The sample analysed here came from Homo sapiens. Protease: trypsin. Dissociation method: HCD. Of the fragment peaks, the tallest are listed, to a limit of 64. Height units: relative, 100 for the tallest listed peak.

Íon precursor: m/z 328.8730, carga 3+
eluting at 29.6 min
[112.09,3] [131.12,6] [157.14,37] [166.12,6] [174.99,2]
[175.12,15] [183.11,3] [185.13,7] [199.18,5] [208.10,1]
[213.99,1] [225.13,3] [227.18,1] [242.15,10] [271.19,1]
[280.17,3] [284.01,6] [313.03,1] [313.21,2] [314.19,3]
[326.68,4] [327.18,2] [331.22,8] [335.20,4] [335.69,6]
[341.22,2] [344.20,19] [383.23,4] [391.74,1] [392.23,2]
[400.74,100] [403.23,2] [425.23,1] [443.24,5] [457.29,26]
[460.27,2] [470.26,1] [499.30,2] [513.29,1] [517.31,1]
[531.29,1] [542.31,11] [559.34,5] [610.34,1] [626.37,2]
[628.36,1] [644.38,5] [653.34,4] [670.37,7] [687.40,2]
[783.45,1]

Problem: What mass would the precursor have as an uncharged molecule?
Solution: The value is 983.597 Da, the product of (m/z − 1.00728) and 3.

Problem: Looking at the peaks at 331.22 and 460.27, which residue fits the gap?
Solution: Taking the difference yields 129.05, in agreement with glutamate (E), residue mass 129.04.

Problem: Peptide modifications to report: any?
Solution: None to report.

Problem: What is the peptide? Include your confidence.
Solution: ALLQVERR [99%]

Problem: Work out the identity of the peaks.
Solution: immonium R-NH3 112.09, a2 157.14, y2++ 166.12, y1 175.12, b2 185.13, LL-CO internal 199.18, LL internal 227.18, LQ internal 242.15, y4++ 280.17, y2-H2O 313.21, y2-NH3 314.19, y2 331.22, y5-H2O++ 335.20, y5-NH3++ 335.69, LQV internal 341.22, y5++ 344.20, y6-H2O++ 391.74, y6-NH3++ 392.23, y6++ 400.74, y3-NH3 443.24, y7++ 457.29, y3 460.27, LQVE internal 470.26, QVER internal 513.29, y4-NH3 542.31, y4 559.34, y5-NH3 670.37, y5 687.40, y6-NH3 783.45

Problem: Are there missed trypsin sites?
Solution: Cleavage was missed after R7, for a total of 1.

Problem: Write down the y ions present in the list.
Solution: y1, y2, y3, y4, y5, y6 and y7.

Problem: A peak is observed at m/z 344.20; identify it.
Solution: m/z 344.20: y5++, the last 5 residues (QVERR), charge 2+.

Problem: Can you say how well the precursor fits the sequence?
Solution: The calculated value is m/z 328.8698, and the resulting error is +9.7 ppm.